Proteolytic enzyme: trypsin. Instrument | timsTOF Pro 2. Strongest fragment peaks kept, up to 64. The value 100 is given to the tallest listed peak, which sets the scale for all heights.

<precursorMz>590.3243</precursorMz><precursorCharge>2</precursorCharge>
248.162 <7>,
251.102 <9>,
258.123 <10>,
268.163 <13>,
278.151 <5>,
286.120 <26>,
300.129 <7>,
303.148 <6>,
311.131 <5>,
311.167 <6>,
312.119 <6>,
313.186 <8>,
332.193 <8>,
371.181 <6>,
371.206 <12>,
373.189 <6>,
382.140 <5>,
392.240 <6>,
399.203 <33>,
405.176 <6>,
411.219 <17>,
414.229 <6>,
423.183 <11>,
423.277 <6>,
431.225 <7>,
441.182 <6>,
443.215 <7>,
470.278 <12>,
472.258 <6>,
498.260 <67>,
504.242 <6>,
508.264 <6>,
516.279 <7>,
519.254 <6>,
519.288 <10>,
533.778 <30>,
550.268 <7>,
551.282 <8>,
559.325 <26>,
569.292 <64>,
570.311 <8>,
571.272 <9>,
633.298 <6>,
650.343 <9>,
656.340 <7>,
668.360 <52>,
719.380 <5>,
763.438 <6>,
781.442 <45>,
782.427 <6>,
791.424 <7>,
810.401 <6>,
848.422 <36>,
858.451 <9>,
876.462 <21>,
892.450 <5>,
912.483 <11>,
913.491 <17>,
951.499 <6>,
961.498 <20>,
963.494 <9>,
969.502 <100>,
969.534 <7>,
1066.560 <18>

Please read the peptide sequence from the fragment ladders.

For the precursor at m/z 590.3243 in charge state 2+, the neutral mass is 1178.634 Da.

y series, C-terminal residue first, counted from water plus a proton (19.018):
y2 248.162: +229.144 = a mass that would fit K + T
y3 411.219: +163.057 = Y
y4 498.260: +87.041 = S
y5 569.292: +71.032 = A
y6 668.360: +99.068 = V
y7 781.442: +113.082 = L/I
y8 912.483: +131.041 = M
y9 969.502: +57.019 = G
y10 1066.560: +97.058 = P
From the end of the y ladder to the whole peptide (MH+): 113.08 = L/I

The b ladder begins at 1.007 (a proton) and is read from the N-terminus:
b? 268.163: +267.156 = an unassigned stretch
b? 399.203: +131.040 = M

From these steps alone: LPGMLVASY[229.144 Da]. Each L may be isoleucine.

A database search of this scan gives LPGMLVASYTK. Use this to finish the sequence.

Gap 229.144 -> TK (229.143)
The peptide's calculated mass is 1178.637 Da.

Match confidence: 0.99
Peaks accounted for:
248.162  y2 +TK
411.219  y3 +Y
498.260  y4 +S
569.292  y5 +A
668.360  y6 +V
781.442  y7 +L
912.483  y8 +M
969.502  y9 +G
1066.560  y10 +P
533.778  y10++
268.163  b3 +LPG
399.203  b4 +M
551.282  y5-H2O
650.343  y6-H2O
763.438  y7-H2O
951.499  y9-H2O
251.102  int SY
286.120  int PGM
423.183  int ASYT